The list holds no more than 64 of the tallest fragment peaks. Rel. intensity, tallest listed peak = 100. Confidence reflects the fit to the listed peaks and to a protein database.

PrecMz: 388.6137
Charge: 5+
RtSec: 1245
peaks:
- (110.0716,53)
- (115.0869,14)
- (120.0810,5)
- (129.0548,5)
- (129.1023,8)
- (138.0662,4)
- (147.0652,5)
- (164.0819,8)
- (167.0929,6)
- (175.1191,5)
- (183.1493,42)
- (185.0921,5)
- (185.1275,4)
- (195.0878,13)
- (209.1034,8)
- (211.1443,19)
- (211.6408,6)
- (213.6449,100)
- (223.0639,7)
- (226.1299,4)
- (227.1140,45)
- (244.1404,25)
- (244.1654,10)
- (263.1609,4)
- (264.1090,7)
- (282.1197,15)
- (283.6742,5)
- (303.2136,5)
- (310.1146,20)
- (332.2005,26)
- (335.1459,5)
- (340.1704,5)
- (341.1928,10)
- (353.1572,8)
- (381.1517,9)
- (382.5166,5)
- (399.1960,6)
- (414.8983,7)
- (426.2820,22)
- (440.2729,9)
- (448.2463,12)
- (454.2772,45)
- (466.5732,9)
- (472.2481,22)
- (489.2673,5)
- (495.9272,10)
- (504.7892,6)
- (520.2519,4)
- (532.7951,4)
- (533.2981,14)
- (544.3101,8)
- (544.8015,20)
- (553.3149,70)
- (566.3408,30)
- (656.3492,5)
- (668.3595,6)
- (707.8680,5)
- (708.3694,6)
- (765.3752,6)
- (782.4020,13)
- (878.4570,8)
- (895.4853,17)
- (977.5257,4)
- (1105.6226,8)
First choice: SRPLAN[Deamidated]GHPILNNNHRK - 99%
PTMs: deamidation on N6 | Molecular formula: C82H135N31O24 | Monoisotopic mass: 1938.0296 Da | Mass error: +1.3 ppm | From protein: Ceramide synthase 2 (CERS2, Q96G23) | Location: 362-378 | Species: Homo sapiens | Measured neutral mass: 1938.032 Da | Order not fixed by the main ion series: S1-R2, N6-G7, R16-K17
Fragment ions: 303.2136 [y2], 440.2729 [y3], 668.3595 [y5], 782.4020 [y6], 895.4853 [y7], 448.2463 [y7^2+], 504.7892 [y8^2+], 1105.6226 [y9], 553.3149 [y9^2+], 414.8983 [y10^3+], 707.8680 [y12^2+], 472.2481 [y12^3+], 495.9272 [y13^3+], 244.1404 [b2], 341.1928 [b3], 454.2772 [b4], 263.1609 [b5^2+], 129.1023 [y1-H2O], 765.3752 [y6-NH3], 878.4570 [y7-NH3], 544.8015 [y9-NH3^2+], 226.1299 [b2-H2O], 227.1140 [b2-NH3], 426.2820 [a4], 167.0929 [int GH-CO], 183.1493 [int PL-CO], 185.1275 [int LA], 195.0878 [int GH], 211.1443 [int PL], 310.1146 [int N[Deamidated]GH], 381.1517 [int AN[Deamidated]GH], 110.0716 [H immonium], 708.3694 [y12^2+ iso1]

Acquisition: organism=Homo sapiens. Experimental condition: strain: HEK293; material: cells; method: SILAC labelling; fraction: 01. Protease: trypsin. The fragments were produced by HCD.